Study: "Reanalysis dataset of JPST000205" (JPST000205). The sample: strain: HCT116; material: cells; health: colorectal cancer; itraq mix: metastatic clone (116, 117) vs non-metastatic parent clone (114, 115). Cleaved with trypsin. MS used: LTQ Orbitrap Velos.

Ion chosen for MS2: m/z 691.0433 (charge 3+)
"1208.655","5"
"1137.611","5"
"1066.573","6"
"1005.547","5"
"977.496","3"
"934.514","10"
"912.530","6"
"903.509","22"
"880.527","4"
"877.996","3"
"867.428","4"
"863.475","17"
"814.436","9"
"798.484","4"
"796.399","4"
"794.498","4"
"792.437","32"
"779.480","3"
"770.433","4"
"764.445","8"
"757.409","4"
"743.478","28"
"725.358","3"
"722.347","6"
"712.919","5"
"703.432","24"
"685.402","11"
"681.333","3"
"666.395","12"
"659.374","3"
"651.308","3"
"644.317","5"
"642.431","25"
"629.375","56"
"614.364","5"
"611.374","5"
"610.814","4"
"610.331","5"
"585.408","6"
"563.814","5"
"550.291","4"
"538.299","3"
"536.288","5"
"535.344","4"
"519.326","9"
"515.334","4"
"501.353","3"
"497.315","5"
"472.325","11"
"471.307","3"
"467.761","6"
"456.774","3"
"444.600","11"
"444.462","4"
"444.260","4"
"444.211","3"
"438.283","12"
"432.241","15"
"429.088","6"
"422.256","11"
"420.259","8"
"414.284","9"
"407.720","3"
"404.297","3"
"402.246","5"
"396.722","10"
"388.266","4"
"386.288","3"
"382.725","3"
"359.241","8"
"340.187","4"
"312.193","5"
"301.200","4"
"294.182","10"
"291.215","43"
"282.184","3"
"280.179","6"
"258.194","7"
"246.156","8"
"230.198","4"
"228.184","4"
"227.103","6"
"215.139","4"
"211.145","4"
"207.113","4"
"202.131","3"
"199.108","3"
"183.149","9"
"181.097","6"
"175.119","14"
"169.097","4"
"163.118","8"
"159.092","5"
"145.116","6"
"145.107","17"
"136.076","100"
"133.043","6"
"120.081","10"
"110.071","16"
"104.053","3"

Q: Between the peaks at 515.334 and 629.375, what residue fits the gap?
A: Measured gap 114.041 versus residue mass 114.043: a match to asparagine (N).

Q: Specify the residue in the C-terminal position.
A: Arginine, i.e. R.

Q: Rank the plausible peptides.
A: [iTRAQ4plex]-VGLTNYAAAYC[Carbamidomethyl]TGLLLAR
Probability correct: 99%

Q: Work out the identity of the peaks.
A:
175.119 → y1
246.156 → y2
359.241 → y3
472.325 → y4
585.408 → y5
642.431 → y6
743.478 → y7
903.509 → y8
1066.573 → y9
1137.611 → y10
1208.655 → y11
301.200 → b2
414.284 → b3
515.334 → b4
629.375 → b5
792.437 → b6
863.475 → b7
934.514 → b8
1005.547 → b9
386.288 → a3
764.445 → a6
215.139 → int LT
133.043 → imm. C(cam)
136.076 → imm. Y
145.107 → cleaved tag

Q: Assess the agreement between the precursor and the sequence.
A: m/z calculated: 691.0424. Resulting error: +1.3 ppm.

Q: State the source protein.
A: Large ribosomal subunit protein uL18 (RPL5, P46777), residues 90 to 107.

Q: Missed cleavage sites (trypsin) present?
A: Zero.